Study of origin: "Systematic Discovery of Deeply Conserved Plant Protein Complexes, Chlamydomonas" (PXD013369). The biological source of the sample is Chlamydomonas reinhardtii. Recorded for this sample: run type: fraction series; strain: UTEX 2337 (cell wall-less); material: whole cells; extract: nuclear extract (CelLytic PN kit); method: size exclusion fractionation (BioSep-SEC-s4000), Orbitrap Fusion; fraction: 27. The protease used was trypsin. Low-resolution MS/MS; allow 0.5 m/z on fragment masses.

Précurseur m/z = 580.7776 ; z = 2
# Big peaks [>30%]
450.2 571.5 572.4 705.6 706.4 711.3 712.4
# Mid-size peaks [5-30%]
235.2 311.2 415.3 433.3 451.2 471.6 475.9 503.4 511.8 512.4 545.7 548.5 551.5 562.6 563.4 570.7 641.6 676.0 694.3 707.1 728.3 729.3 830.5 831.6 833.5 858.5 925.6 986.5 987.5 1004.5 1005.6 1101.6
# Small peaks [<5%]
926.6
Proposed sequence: RFEYDFQR - confident, 99%
PTMs: none; Calculated monoisotopic mass: 1159.5411 Da; Bond coverage: 5 of 7; Protein: ubiquitinyl hydrolase 1 (CHLRE_07g336200v5, A0A2K3DKA3); Location: 383-390; Protein's organism: Chlamydomonas reinhardtii
Ion assignments: precursor-H2O++ = 571.5, y3 = 450.2, b5 = 711.3, b5 iso1 = 712.4, y3 iso1 = 451.2, b3 = 433.3, b7 = 986.5, y5 = 728.3, y7 = 1004.5, b6 = 858.5, b5-NH3 = 694.3, y7 iso1 = 1005.6, a6 = 830.5, y5 iso1 = 729.3, b3-H2O = 415.3